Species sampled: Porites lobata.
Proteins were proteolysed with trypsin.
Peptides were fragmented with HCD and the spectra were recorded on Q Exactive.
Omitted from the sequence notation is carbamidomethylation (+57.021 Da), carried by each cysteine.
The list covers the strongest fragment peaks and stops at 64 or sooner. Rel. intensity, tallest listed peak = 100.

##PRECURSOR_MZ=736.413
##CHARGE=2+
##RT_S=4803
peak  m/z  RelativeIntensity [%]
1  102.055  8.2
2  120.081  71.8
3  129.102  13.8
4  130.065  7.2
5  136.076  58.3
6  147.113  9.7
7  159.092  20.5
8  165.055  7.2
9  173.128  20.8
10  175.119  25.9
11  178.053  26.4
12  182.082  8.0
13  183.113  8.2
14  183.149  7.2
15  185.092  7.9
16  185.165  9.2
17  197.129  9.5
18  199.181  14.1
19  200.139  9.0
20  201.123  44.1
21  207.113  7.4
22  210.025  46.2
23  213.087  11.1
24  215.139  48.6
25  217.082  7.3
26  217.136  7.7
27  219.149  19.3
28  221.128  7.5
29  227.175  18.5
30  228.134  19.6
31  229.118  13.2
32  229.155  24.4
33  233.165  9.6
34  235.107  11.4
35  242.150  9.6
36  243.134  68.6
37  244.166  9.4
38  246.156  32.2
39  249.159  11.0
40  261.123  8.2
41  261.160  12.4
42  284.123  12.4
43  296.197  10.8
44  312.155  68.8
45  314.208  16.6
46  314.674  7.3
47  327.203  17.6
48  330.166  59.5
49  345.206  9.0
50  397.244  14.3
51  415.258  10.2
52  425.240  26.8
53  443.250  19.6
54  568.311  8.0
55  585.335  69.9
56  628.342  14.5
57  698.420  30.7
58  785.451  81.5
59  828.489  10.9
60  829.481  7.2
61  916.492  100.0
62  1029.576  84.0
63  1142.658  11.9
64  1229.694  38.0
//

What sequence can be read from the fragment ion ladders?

Precursor m/z 736.413 at 2+ works out to 1470.811 Da neutral mass.

y series, C-terminal end first, starting from the mass of water plus a proton (19.018):
y1 175.119: +156.101 = R
y2 246.156: +71.037 = A
y ion 585.335: +339.179 = residues not identified by this step
y ion 698.420: +113.085 = L/I
y ion 785.451: +87.031 = S
y ion 916.492: +131.041 = M
y ion 1029.576: +113.084 = L/I
y ion 1142.658: +113.082 = L/I
y ion 1229.694: +87.036 = S
Delta (MH+ - last y): 242.12 = a gap consistent with E + L/I, or K + N

The b series is read from the N-terminus and starts from a proton (1.007):
b2 243.134: +242.127 = a gap consistent with E + L/I, or K + N
b3 330.166: +87.032 = S
b4 443.250: +113.084 = L/I

Together the steps give [242.127 Da]SLLMSL[339.179 Da]AR, with each open stretch written as its mass. Mass does not tell L from I, so L stands for either.

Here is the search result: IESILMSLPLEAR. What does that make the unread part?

- IE: calculated 242.127, observed 242.127
- PLE: calculated 339.179, observed 339.179
Peptide mass: 1470.812 Da (calculated).

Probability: 99%
Ion assignments:
mz,ion
175.119,y1
246.156,y2
585.335,y5
698.420,y6
785.451,y7
916.492,y8
1029.576,y9
1142.658,y10
1229.694,y11
243.134,b2
330.166,b3
443.250,b4
568.311,y5-NH3
312.155,b3-H2O
425.240,b4-H2O
215.139,a2
415.258,a4
173.128,int SI-CO
183.113,int SI-H2O
199.181,int IL-CO
201.123,int SI
217.082,int ES
227.175,int IL
296.197,int SIL-H2O
314.208,int SIL
102.055,imm. E